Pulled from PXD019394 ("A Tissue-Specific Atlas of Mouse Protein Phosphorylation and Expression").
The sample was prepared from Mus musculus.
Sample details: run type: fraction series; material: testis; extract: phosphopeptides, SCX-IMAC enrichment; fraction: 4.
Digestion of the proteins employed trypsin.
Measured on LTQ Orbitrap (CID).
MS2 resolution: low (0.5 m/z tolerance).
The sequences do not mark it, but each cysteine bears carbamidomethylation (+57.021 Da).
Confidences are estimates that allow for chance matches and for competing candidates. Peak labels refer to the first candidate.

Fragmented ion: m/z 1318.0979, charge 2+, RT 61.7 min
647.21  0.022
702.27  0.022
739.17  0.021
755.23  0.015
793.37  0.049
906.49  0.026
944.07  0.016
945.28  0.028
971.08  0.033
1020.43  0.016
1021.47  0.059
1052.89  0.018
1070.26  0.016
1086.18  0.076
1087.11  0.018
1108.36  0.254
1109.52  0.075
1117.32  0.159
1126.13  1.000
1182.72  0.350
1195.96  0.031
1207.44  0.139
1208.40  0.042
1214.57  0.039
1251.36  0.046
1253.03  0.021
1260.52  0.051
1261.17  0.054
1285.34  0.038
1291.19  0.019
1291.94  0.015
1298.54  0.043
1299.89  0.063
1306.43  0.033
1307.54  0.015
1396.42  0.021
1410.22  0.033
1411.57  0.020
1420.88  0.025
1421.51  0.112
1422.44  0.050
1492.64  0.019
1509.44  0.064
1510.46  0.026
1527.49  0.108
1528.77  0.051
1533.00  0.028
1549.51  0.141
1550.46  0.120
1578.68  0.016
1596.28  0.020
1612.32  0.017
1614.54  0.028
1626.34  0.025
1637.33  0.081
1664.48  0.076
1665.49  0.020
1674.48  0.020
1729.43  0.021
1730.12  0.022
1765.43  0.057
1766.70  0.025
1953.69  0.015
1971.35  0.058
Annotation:
y20++	1126.13
y21++	1182.72
y9+	1108.36
y20-H2O++ or y20-NH3++	1117.32
y14+	1549.51
y10+	1207.44
y14+ M+1	1550.46
y12+	1421.51
b15+	1527.49
b10+	1086.18
y15+	1664.48
y9+ M+1	1109.52
b15-H2O+	1509.44
y8+	1021.47
y16+	1765.43
y23++	1260.52
y12+ M+1	1422.44
y6+	793.37
y10+ M+1	1208.40
b12+	1214.57
y11+	1306.43
b16+	1614.54
y7+	906.49
y5-NH3+	647.21
b17+	1729.43
b7-H2O+	739.17
y15+ M+1	1665.49
b10+ M+1	1087.11
b19-H2O+	1953.69
y11+ M+1	1307.54
Plausible peptides:
#1 N[Deamidated]GVLPDCLTDGADVVSDLEQEEMK - 0.95
Modifications: deamidation on N1
Formula: C108H175N27O45S2
Precursor error: +5.1 ppm
Protein's organism: Mus musculus
Neutral mass: 2634.181 Da